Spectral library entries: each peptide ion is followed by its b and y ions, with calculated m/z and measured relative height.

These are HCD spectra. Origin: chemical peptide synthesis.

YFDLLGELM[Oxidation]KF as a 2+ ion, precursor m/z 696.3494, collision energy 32
166.086	3	y1
294.181	26	y2
311.139	25	b2
426.166	100	b3
427.228	1	y7 2+
441.217	21	y3
483.770	1	y8 2+
539.250	9	b4
554.301	13	y4
652.334	2	b5
683.343	4	y5
709.356	1	b6
740.365	33	y6
838.398	1	b7
853.449	20	y7
951.482	1	b8
966.533	7	y8
1081.560	17	y9
1228.628	4	y10

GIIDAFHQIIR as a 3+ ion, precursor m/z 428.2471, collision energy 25
171.113	13	b2
175.119	5	y1
284.197	1	b3
288.203	3	y2
333.706	13	y5 2+
399.224	1	b4
401.287	4	y3
407.240	10	y6 2+
442.759	25	y7 2+
470.261	1	b5
500.272	63	y8 2+
529.346	12	y4
556.814	100	y9 2+
613.356	1	y10 2+
666.405	12	y5
813.473	3	y6
884.510	3	y7
999.537	2	y8

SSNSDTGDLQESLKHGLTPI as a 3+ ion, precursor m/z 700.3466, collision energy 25
132.102	1	y1
175.071	31	b2
229.155	100	y2
289.114	5	b3
330.202	13	y3
376.146	10	b4
491.173	7	b5
547.814	2	y10 2+
592.221	2	b6
611.843	3	y11 2+
668.385	9	y12 2+
725.899	6	y13 2+
754.409	28	y14 2+
804.933	44	y15 2+
862.447	50	y16 2+
885.419	5	b17 2+
905.963	62	y17 2+
935.943	11	b18 2+
962.984	47	y18 2+
965.578	4	y9
984.469	2	b19 2+
1006.500	3	y19 2+
1094.620	4	y10
1222.679	3	y11

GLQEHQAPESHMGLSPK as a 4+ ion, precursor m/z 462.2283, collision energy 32
147.113	34	y1
171.113	42	b2
244.166	92	y2
299.171	2	b3
331.198	28	y3
361.515	4	y10 3+
385.205	32	y7 2+
428.721	42	y8 2+
473.566	39	y13 3+
493.242	7	y9 2+
501.303	62	y5
516.581	7	y14 3+
541.769	100	y10 2+
559.267	18	y15 3+
577.287	27	y11 2+
632.344	73	y6
641.316	8	y12 2+
693.331	7	b6
709.846	19	y13 2+
764.369	3	b7
769.403	14	y7
856.435	26	y8
985.477	10	y9
1082.530	18	y10
1153.567	3	y11

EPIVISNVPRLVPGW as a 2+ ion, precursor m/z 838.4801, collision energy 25
205.097	5	y1
227.103	2	b2
262.119	5	y2
340.187	7	b3
359.171	100	y3
439.255	13	b4
458.240	3	y4
552.339	6	b5
571.324	1	y5
609.864	2	b11 2+
619.356	1	y11 2+
639.371	2	b6
659.398	4	b12 2+
668.890	1	y12 2+
707.924	1	b13 2+
725.432	1	y13 2+
727.425	1	y6
736.435	1	b14 2+
753.414	1	b7
773.959	1	y14 2+
824.478	17	y7
852.483	3	b8
923.546	4	y8
949.535	1	b9
1037.589	5	y9
1105.636	1	b10
1124.621	22	y10
1218.720	1	b11
1237.705	16	y11
1317.789	19	b12
1336.774	6	y12
1449.858	1	y13
1471.863	1	b14

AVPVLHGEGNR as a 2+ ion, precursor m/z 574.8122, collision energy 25
171.113	3	b2
175.119	1	y1
268.166	1	b3
289.162	1	y2
335.157	1	y6 2+
346.183	1	y3
367.234	1	b4
391.699	3	y7 2+
441.233	1	y8 2+
475.226	1	y4
480.318	1	b5
489.759	100	y9 2+
532.247	4	y5
539.294	1	y10 2+
617.377	1	b6
669.306	7	y6
782.390	4	y7
803.441	1	b8
881.459	1	y8
974.505	1	b10
978.512	7	y9

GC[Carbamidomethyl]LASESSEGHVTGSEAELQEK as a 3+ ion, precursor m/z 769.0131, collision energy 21
218.059	45	b2
276.155	2	y2
331.143	32	b3
402.181	19	b4
489.213	5	b5
517.298	2	y4
558.225	2	b11 2+
595.799	1	y11 2+
607.759	3	b12 2+
618.255	4	b6
646.341	2	y5
658.283	4	b13 2+
692.839	5	y13 2+
717.378	2	y6
730.310	1	b15 2+
757.360	10	y14 2+
794.831	3	b16 2+
800.876	10	y15 2+
830.349	1	b17 2+
844.392	27	y16 2+
894.871	2	b18 2+
908.913	23	y17 2+
933.452	2	y8
952.429	87	y18 2+
987.948	100	y19 2+
990.474	5	y9
1044.490	68	y20 2+
1091.521	5	y10

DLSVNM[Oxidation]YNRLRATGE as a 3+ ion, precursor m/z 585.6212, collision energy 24
148.060	2	y1
205.082	1	y2
229.118	13	b2
316.150	4	b3
415.219	1	b4
458.752	1	y8 2+
533.268	1	y5
540.283	1	y9 2+
613.801	2	y10 2+
670.822	22	y11 2+
676.297	1	b6
720.357	17	y12 2+
763.873	100	y13 2+
775.891	1	b13 2+
804.402	2	b14 2+

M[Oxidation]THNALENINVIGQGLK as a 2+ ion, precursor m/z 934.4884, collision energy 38
147.113	43	y1
260.197	13	y2
317.218	55	y3
386.149	16	b3
445.277	8	y4
464.203	5	b8 2+
500.192	36	b4
502.298	100	y5
520.745	5	b9 2+
571.229	29	b5
615.382	58	y6
684.313	16	b6
714.451	15	y7
813.356	13	b7
828.494	29	y8
927.399	22	b8
1040.483	5	b9
1055.621	22	y10
1154.526	19	b10
1184.663	20	y11
1253.594	5	b11
1297.747	14	y12
1368.785	7	y13
1482.828	7	y14